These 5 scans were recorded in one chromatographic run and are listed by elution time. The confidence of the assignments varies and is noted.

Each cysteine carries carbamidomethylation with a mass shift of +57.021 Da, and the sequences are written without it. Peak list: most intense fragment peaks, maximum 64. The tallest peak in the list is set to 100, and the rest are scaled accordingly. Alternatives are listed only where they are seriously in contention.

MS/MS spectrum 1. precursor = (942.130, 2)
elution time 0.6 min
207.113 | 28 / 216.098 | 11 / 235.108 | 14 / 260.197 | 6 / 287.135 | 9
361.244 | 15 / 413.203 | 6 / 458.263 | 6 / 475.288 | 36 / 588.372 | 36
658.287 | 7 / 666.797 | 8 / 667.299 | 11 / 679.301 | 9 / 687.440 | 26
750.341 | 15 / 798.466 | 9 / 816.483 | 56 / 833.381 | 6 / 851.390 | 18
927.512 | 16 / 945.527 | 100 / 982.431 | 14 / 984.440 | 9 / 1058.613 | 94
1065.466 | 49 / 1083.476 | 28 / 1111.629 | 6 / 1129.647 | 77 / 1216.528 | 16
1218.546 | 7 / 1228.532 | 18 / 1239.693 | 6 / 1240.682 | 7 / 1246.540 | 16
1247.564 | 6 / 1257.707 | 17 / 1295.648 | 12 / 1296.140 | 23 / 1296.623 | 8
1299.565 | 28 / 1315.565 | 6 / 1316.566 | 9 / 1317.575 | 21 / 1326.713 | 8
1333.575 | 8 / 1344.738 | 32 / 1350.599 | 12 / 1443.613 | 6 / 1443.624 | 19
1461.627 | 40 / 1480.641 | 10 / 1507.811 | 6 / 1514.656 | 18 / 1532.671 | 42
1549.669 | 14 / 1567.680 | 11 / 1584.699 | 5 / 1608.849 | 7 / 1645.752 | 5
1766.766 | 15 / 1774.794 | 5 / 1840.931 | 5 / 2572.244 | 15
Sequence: no confident match

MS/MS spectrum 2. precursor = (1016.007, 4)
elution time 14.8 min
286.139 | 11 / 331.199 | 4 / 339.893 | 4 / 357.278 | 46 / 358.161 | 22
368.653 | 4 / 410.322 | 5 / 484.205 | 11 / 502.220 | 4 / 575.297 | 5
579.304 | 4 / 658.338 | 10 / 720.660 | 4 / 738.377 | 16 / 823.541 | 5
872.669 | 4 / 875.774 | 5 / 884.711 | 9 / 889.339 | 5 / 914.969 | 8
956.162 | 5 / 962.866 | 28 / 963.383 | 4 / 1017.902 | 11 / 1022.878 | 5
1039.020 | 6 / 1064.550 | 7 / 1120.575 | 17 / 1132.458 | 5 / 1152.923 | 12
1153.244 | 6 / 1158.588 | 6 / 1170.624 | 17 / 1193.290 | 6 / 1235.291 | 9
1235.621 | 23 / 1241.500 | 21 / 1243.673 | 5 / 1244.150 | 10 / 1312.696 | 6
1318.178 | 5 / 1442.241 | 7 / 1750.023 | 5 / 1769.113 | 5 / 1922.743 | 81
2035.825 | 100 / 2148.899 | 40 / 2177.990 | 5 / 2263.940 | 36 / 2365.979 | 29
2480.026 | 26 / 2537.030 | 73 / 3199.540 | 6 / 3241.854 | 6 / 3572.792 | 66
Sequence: EDIMTQNYALMQHFVLVAQGMRPPIGEVYAPTESPK
Match confidence: tentative, 60%
Matched peaks: y3 331.199, b3 358.161, y6 658.338, y17++ 914.969, y28+++ 1022.878, y21++ 1120.575, y33+++ 1235.291, y33+++ iso1 1235.621, y23++ 1243.673, y32 3572.792

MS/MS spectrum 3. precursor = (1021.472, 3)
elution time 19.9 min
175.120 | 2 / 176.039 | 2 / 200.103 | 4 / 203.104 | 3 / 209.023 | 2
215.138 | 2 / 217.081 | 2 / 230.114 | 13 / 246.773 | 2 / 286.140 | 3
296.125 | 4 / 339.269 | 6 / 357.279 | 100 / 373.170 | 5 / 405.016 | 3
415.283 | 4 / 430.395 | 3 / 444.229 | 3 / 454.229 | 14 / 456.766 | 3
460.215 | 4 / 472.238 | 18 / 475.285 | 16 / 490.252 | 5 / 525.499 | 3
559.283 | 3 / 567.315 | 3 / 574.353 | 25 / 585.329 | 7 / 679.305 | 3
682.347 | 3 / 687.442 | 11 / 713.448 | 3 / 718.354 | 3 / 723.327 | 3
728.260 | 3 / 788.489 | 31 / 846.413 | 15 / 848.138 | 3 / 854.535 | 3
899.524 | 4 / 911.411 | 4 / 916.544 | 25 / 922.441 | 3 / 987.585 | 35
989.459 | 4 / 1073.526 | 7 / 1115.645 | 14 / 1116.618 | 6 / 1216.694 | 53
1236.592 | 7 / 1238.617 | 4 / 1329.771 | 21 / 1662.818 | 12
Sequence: unassigned

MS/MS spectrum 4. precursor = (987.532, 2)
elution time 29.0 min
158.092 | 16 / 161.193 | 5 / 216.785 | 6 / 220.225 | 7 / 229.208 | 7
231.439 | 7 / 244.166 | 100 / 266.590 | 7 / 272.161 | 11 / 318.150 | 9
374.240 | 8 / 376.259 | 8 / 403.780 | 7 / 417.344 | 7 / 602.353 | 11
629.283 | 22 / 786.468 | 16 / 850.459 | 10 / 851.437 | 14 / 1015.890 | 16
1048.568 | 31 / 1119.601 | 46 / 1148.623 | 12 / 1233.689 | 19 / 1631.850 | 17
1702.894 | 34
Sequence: no confident match

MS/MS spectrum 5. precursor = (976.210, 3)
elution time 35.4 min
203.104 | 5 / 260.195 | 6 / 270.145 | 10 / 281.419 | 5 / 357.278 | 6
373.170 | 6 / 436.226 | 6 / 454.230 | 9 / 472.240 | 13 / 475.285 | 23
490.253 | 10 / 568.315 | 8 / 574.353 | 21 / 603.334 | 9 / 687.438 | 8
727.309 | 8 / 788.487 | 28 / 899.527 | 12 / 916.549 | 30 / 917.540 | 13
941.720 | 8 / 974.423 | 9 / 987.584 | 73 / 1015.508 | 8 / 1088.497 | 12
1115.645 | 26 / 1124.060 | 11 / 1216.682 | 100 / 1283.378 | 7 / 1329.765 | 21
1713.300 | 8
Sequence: none found

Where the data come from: Sample conditions: organism: Helicobacter pylori. Digest: trypsin.